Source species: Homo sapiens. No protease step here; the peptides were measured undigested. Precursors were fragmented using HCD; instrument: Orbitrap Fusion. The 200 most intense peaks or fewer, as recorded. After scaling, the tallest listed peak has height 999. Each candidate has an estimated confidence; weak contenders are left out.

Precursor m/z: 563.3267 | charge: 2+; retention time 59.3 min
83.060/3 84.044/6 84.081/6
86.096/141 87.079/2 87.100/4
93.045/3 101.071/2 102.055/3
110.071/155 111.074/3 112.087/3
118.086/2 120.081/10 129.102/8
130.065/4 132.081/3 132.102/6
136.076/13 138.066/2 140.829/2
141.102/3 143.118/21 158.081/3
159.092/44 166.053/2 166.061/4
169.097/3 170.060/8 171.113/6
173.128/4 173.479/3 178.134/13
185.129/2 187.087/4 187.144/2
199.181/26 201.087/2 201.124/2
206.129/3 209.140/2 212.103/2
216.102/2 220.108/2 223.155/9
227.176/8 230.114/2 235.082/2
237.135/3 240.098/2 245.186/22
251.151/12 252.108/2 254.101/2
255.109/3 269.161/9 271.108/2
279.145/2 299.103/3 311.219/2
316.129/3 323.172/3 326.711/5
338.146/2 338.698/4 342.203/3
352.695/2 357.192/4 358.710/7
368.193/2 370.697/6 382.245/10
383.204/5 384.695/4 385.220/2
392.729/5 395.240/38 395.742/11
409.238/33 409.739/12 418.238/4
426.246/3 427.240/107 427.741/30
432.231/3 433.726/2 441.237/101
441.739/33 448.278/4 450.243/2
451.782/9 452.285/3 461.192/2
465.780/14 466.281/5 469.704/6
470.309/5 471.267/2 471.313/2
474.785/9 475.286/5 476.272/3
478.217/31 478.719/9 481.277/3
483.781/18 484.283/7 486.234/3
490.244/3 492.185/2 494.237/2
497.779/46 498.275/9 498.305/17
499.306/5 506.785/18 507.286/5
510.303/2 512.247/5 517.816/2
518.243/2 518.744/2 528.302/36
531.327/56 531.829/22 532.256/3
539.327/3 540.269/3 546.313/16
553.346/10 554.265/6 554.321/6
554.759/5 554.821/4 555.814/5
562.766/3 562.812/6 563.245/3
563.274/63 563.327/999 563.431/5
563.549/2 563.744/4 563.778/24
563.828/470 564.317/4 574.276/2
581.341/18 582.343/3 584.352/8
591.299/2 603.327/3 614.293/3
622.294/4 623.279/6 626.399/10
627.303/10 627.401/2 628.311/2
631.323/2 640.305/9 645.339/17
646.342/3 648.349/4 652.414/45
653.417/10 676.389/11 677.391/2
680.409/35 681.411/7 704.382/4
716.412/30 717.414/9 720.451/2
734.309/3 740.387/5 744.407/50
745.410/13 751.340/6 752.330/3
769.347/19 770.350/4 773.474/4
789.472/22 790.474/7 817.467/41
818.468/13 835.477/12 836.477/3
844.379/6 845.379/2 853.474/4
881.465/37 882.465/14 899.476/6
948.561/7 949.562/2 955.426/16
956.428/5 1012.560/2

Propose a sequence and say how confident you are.
LLDRM[Oxidation]VHLL [99%]

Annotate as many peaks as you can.
parent^2 563.327; imm. H 110.071; imm. L/I 86.096; b7^2 441.237; parent-64^2 531.327; b6 744.407; b8^2 497.779; b7-64 817.467; b7 881.465; b6-64 680.409; b7^2+i 441.739; a6 716.412; a2 199.181; parent-64^2+i 531.829; y2 245.186; y8^2 506.785; b5-64 581.341; b5 645.339; b4 498.305; b7+i 882.465; b7-64+i 818.468; b6+i 745.410; y7-64 835.477; int(HL) 251.151; y3 382.245; a6+i 717.414; y8-64^2 474.785; int(HL-28) 223.155; b2 227.176; b6-64+i 681.411; y8-64 948.561; y1 132.102; y7 899.476; parent-18^2 554.321; y8^2+i 507.286; a4 470.309; y8-64^2+i 475.286; y6^2 392.729; b4+i 499.306; parent-18^2+i 554.821; imm. L/I+i 87.100; a7 853.474; b5+i 646.342; b7-18^2 432.231; b5-64+i 582.343; imm. H+i 111.074; y7-64+i 836.477; b3 342.203; b5^2 323.172; imm. R-17 112.087; b4-17 481.277; int(RM[Oxidation]VH) 540.269; int(LDRM[Oxidation]) 532.256; int(VH) 237.135; y7^2 450.243; y6-64 720.451; int(LDR) 385.220; y8-64+i 949.562; y8 1012.560; int(VH-28) 209.140; int(DRM[Oxidation]V) 518.243; a4+i 471.313
Probably mixed in: GLWEQENHL/2 at m/z 563.27, with b2 171.113; y2 269.161; b3 357.192; y3 383.204; b4 486.234; y4 512.247; b5 614.293; y5 640.305; y6 769.347; y7 955.426